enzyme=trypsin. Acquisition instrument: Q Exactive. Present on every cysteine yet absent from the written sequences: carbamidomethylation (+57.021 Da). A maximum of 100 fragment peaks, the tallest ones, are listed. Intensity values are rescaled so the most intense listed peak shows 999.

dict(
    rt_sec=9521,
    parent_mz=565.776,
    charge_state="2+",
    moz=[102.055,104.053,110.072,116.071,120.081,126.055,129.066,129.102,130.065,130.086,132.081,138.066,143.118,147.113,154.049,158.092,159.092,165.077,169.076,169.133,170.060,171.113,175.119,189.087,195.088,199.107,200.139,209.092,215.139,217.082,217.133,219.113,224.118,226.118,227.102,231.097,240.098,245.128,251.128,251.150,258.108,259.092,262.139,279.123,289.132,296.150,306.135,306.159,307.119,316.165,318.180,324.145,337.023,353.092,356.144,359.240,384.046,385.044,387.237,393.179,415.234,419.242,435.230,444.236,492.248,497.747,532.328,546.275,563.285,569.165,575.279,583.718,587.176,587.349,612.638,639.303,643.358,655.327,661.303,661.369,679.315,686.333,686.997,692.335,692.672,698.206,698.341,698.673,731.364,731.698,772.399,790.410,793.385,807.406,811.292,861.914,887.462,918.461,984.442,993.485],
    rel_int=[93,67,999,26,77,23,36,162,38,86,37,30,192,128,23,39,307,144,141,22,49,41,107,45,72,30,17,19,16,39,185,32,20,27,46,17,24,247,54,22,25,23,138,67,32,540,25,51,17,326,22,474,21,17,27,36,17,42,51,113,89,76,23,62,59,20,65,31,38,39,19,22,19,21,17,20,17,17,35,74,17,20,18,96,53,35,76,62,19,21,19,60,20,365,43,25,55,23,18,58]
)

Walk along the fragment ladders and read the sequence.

The precursor is at m/z 565.776, its charge is 2+, and its neutral mass is 1129.537 Da.

Reading from the C-terminal end, the y series starts at water plus a proton (19.018):
y1 147.113: +128.095 = K
y2 262.139: +115.026 = D
y3 393.179: +131.040 = M
y4 492.248: +99.069 = V
y5 563.285: +71.037 = A
y7 807.406: +244.121 = a gap that may be F + P, or L/I + M (this step gives no order)
y8 993.485: +186.079 = W
From the last y ion to the whole peptide (MH+): 137.06 = H

b series read N-terminus first; origin at a proton (1.007):
b2 324.145: +323.138 = a gap that may be H + W (this step gives no order)
b(n) 639.303: +315.158 = unidentified residues
b(n) 984.442: +345.139 = unidentified residues
The whole peptide (MH+ - H2O) lies 128.09 above the last b ion, matching K

Reading, N- to C-terminus: HW<gap 244.121>AVMDK (unresolved stretches are given as masses).

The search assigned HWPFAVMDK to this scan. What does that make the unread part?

244.121 Da is PF, whose residues add up to 244.121.
Peptide mass: 1129.538 Da (calculated).

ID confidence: 99%
Assignments: 104.053 is M immonium, 110.072 is H immonium, 120.081 is F immonium, 129.102 is y(1)-H2O, 130.086 is y(1)-NH3, 143.118 is int AV-CO, 147.113 is y(1), 159.092 is W immonium, 171.113 is int AV, 217.133 is int PF-CO, 219.113 is int FA, 245.128 is int PF, 262.139 is y(2), 296.150 is a(2), 306.135 is b(2)-H2O, 316.165 is int PFA, 318.180 is int FAV, 324.145 is b(2), 393.179 is y(3), 415.234 is int PFAV, 492.248 is y(4), 546.275 is int PFAVM, 563.285 is y(5), 639.303 is b(5), 661.303 is int PFAVMD, 807.406 is y(7), 984.442 is b(8), 993.485 is y(8)